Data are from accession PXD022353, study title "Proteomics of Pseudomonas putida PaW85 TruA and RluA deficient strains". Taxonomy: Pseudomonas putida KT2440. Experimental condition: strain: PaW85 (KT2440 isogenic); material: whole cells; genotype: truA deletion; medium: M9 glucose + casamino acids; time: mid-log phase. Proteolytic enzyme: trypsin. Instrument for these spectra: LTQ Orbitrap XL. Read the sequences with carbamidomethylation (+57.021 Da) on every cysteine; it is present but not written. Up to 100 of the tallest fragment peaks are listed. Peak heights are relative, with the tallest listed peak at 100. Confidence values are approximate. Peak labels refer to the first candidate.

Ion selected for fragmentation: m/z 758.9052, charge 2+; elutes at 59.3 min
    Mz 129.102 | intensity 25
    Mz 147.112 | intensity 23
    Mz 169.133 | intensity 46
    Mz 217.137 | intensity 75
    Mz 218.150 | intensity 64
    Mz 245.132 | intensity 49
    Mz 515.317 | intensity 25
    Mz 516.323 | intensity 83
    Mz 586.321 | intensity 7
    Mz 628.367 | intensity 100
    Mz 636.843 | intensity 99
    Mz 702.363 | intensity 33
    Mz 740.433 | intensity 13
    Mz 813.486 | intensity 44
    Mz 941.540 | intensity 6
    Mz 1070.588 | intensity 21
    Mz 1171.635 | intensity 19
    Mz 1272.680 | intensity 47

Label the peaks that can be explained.
y1: 147.11
y2: 218.15
y6: 628.37
y8: 813.49
y9: 941.54
y10: 1070.59
y11: 1171.64
y11^2: 586.32
y12: 1272.68
y12^2: 636.84
y13^2: 702.36
b2: 245.13
y1-H2O: 129.10
a2: 217.14

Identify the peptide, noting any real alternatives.
LMTTEQGKPLAEAK (confidence 99%)